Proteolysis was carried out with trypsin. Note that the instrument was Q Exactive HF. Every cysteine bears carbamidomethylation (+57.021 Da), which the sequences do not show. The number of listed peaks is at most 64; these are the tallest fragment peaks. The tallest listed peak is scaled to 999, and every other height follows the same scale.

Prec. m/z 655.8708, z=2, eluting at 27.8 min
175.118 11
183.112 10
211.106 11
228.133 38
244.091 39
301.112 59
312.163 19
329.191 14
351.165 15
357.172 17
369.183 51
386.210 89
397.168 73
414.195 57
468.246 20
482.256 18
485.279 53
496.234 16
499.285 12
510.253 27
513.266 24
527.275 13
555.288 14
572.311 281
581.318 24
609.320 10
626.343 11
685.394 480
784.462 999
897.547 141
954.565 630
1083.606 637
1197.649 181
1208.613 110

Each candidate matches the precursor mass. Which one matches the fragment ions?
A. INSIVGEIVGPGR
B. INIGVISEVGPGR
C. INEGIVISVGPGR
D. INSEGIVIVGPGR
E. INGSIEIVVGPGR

C, INEGIVISVGPGR.

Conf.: very strong
Interpreted peaks:
175.118 → y1
329.191 → y3
386.210 → y4
485.279 → y5
572.311 → y6
685.394 → y7
784.462 → y8
897.547 → y9
954.565 → y10
1083.606 → y11
1197.649 → y12
228.133 → b2
357.172 → b3
414.195 → b4
527.275 → b5
626.343 → b6
312.163 → y3-17
369.183 → y4-17
555.288 → y6-17
211.106 → b2-17
397.168 → b4-17
510.253 → b5-17
609.320 → b6-17
499.285 → a5
244.091 → int(NE)
301.112 → int(NEG)